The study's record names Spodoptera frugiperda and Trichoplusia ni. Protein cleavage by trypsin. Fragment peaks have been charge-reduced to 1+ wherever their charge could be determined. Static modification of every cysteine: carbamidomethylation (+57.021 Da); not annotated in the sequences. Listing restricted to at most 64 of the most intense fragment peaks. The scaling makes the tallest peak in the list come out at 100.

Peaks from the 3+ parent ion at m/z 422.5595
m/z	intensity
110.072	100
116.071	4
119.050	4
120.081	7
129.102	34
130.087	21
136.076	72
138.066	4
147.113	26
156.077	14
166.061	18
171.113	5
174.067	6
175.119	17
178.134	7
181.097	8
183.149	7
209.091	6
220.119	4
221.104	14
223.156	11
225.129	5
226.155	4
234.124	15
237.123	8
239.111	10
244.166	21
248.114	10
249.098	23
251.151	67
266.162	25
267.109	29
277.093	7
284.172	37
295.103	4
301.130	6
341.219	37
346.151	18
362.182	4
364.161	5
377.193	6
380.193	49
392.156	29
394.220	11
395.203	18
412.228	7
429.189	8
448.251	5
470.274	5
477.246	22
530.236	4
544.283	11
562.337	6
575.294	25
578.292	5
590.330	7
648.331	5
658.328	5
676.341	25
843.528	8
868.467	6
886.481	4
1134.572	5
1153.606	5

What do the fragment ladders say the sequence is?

The neutral mass calculated from the precursor m/z 422.5595 and charge 3+ is 1264.657 Da.

The y-ion series, read from the C-terminus, with a start of 19.018 (water plus a proton):
y1 147.113: +128.095 = K
y2 284.172: +137.059 = H
y3 412.228: +128.056 = Q
y4 575.294: +163.066 = Y
y5 676.341: +101.047 = T
y7 886.481: +210.140 = possibly L/I + P
Taking the last y ion from MH+ leaves 379.18 = an unresolved gap

Take a proton (1.007) as the start and read the b series from the N-terminus:
b2 251.151: +250.144 = possibly H + L/I
b3 380.193: +129.042 = E
b4 477.246: +97.053 = P
b5 590.330: +113.084 = L/I

So far the sequence reads (250.144 Da)EPLTYQHK, with masses in place of the unread parts. L is written for L/I.

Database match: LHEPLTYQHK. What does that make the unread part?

LH weighs 250.143, for the gap of 250.144.
Its calculated mass is 1264.656 Da, and the precursor gives 1264.657.

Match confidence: 0.99
Marked peaks:
imm H 110.072
imm Y 136.076
b2 251.151
b3 380.193
y2 284.172
y1-18 129.102
HE internal 267.109
y1 147.113
y2-18 266.162
y4 575.294
y5 676.341
HE-18 internal 249.098
b4 477.246
y1-17 130.087
HEP-18 internal 346.151
y3-17 395.203
y3-18 394.220
a2 223.156
YQH internal 429.189
b5 590.330
y3 412.228
a5 562.337
y7-18 868.467
y9-18 1134.572
y5-18 658.328
HEP internal 364.161
TYQH internal 530.236
b3-18 362.182
y7 886.481